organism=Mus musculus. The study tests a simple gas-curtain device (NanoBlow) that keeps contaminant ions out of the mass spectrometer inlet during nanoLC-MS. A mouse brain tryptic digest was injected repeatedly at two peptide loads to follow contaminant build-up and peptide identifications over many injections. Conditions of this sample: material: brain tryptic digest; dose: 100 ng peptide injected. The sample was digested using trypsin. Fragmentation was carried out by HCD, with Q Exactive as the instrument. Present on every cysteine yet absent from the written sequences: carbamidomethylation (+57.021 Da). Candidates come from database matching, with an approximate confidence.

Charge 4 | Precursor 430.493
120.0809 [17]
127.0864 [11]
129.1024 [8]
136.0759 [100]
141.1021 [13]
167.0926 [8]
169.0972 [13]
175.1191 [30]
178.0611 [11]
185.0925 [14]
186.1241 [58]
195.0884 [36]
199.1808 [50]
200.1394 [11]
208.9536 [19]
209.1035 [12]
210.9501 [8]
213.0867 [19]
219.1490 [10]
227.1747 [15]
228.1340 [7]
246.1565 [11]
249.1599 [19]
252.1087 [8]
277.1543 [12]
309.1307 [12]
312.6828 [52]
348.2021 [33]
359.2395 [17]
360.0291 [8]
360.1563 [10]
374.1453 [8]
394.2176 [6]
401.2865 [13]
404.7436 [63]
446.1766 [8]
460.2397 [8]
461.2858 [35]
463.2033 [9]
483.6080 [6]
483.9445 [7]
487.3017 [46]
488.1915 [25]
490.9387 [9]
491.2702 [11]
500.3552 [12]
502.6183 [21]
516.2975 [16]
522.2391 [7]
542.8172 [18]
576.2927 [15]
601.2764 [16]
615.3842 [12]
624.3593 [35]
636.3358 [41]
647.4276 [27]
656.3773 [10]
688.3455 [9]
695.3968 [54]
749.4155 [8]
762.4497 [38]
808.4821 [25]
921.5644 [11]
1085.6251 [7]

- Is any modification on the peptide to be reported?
  Modifications to report: none.

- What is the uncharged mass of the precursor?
  1717.943 Da [(m/z − 1.00728) × 4].

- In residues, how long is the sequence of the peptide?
  It contains 15 residues.

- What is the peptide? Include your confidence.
  NVGHNIYILAHQLAR
Match confidence: 99%

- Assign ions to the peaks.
  immonium Y at 136.0759, int GH-CO at 167.0926, y1 at 175.1191, a2 at 186.1241, int GH at 195.0884, int IL-CO at 199.1808, int NI-CO at 200.1394, int AH at 209.1035, int IL at 227.1747, int NI at 228.1340, y2 at 246.1565, int IY-CO at 249.1599, int HN at 252.1087, int IY at 277.1543, int GHN at 309.1307, y5 2+ at 312.6828, y6 2+ at 348.2021, y3 at 359.2395, y7 2+ at 404.7436, y8 2+ at 461.2858, y12 3+ at 483.6080, y12 3+ iso1 at 483.9445, y4 at 487.3017, y13 3+ at 502.6183, b5 at 522.2391, y9 2+ at 542.8172, y5 at 624.3593, y11 2+ at 656.3773, y6 at 695.3968, y7 at 808.4821, y8 at 921.5644

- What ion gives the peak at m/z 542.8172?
  m/z 542.8172 represents y9 2+, namely the last 9 residues (YILAHQLAR), charge 2+.

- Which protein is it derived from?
  Inositol 1,4,5-trisphosphate-gated calcium channel ITPR1 (Itpr1, P11881), residues 2150 to 2164.

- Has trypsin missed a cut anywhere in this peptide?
  Zero missed sites.

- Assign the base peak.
  m/z 136.0759 is due to immonium Y, that is, the immonium ion of tyrosine.